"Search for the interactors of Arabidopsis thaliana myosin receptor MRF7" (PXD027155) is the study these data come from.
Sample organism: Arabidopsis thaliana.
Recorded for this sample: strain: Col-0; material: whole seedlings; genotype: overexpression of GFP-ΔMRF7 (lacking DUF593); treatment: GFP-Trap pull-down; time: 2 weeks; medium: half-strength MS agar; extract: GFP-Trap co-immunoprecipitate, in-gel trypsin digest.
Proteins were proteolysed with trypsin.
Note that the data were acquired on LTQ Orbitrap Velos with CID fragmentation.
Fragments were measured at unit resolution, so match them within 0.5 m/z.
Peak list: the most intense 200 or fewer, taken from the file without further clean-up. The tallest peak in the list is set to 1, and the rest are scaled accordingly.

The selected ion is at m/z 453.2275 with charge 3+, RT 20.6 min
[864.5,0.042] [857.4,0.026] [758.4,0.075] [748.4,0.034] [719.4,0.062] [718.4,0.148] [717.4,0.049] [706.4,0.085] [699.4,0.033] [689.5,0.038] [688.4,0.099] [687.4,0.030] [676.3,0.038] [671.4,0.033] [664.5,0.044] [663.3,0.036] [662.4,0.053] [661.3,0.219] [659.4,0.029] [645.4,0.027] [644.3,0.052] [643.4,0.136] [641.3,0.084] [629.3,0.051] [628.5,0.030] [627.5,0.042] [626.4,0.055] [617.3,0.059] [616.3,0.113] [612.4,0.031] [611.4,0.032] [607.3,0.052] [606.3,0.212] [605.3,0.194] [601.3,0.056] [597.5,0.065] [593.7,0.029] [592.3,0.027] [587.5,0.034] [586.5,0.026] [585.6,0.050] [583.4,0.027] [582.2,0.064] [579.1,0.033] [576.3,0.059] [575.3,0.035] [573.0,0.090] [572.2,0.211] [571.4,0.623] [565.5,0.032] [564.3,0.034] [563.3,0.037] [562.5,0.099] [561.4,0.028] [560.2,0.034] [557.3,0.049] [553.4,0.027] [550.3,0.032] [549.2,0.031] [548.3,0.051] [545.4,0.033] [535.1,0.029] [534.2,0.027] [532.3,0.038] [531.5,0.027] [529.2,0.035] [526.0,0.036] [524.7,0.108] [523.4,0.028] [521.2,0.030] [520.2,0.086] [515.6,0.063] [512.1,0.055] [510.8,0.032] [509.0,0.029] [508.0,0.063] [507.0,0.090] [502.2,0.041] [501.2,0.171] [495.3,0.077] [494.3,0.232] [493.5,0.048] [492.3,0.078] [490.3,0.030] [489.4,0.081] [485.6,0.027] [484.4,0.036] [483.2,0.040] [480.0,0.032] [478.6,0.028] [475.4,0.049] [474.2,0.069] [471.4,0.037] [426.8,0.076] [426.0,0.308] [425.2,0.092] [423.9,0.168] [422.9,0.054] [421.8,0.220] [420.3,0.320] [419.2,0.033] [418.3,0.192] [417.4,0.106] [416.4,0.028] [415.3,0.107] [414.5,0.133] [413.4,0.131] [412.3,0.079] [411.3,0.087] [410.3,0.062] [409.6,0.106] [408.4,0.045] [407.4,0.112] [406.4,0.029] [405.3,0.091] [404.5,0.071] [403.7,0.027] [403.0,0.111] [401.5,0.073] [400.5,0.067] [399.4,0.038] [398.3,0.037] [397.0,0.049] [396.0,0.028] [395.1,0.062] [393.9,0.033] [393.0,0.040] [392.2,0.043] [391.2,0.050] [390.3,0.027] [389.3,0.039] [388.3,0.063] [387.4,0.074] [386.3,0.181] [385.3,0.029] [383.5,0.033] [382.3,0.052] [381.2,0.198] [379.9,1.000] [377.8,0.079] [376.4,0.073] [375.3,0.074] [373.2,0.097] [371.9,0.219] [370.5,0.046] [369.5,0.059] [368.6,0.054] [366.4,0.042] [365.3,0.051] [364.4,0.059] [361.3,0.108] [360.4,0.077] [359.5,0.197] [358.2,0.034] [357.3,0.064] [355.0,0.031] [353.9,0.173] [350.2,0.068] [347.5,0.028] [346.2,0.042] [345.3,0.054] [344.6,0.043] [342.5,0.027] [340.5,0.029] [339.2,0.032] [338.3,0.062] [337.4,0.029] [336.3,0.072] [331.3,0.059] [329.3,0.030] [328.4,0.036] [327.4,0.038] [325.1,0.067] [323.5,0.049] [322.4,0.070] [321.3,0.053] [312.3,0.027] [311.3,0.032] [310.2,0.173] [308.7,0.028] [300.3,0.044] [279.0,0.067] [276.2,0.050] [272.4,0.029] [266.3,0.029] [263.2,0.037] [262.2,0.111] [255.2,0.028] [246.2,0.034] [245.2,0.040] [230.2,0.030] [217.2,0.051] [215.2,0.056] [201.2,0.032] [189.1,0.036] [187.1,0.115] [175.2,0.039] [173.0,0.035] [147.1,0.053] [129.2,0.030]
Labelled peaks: 420.3: y7-H2O(2+), 494.3: y4, 371.9: y6(2+), 606.3: b11(2+) or y11-H2O(2+), 381.2: y3, 359.5: b7(2+), 310.2: y2, 423.9: b8-H2O(2+), 616.3: b6, 524.7: b10(2+), 641.3: y5, 489.4: b9(2+), 495.3: y4 M+1, 617.3: b6 M+1, 147.1: y1, 382.3: y3 M+1, 230.2: b2, 857.4: y7
Call: KTAAEDTM(+15.99)LAYK (possible); else KTAAEDTM(+15.99)IAYK (possible)